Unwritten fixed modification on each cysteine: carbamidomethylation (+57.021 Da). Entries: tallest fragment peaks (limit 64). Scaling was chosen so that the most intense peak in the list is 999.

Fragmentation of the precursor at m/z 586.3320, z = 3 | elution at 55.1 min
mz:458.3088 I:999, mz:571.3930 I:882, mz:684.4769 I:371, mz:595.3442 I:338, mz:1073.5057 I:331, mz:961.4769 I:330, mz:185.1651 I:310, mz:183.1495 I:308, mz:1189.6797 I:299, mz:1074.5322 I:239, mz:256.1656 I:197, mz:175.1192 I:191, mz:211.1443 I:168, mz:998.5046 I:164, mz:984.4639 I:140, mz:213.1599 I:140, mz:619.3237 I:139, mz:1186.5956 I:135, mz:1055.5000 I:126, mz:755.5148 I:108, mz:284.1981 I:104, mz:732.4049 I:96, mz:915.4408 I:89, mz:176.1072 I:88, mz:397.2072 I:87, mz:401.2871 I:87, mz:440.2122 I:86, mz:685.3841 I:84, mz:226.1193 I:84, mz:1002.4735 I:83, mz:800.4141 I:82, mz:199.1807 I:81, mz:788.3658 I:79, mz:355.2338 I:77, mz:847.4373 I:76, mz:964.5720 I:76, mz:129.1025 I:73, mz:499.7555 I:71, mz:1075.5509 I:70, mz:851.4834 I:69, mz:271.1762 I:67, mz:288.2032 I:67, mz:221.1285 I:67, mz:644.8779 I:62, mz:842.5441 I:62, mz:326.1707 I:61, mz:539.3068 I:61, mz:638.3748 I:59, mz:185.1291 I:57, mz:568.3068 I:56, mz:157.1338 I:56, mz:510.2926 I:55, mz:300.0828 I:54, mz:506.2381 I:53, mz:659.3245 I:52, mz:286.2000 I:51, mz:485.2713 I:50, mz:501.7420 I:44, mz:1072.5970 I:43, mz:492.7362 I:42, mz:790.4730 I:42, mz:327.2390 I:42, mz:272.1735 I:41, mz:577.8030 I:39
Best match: KNELTVDDSAIIGIIR [99%]
Modifications: none | Elemental formula: C76H133N21O26 | Calculated mass: 1755.9731 Da | Precursor mass error: +0.6 ppm | Share of listed intensity explained: 50% | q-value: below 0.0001 | Protein's organism: Photorhabdus laumondii | Order taken from the database: K1-L4, T5-V6
Matched peaks: y1 (175.1192); y2 (288.2032); y3 (401.2871); y4 (458.3088); y5 (571.3930); y5^2+ (286.2000); y6 (684.4769); y7 (755.5148); y8 (842.5441); y10 (1072.5970); b4 (485.2713); b6 (685.3841); b7 (800.4141); b8 (915.4408); b9 (1002.4735); b9^2+ (501.7420); b10 (1073.5057); b11 (1186.5956); y2-NH3 (271.1762); b2-NH3 (226.1193); b5-H2O (568.3068); b9-H2O (984.4639); b9-H2O^2+ (492.7362); b10-H2O (1055.5000); int(AI-CO) (157.1338); int(AI) (185.1291)
Another precursor seems to contribute: VIAALVPQLNVVHNIR, 3+, precursor 586.02. Ions: b2 (213.1599); b3 (284.1981); b4 (355.2338); y4 (539.3068); y5 (638.3748); y7 (851.4834); y8 (964.5720); y10 (1189.6797)

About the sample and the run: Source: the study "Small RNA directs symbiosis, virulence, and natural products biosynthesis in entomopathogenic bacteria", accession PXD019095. Taxonomy: Photorhabdus laumondii. The proteins had been digested by trypsin. Spectra from Q Exactive.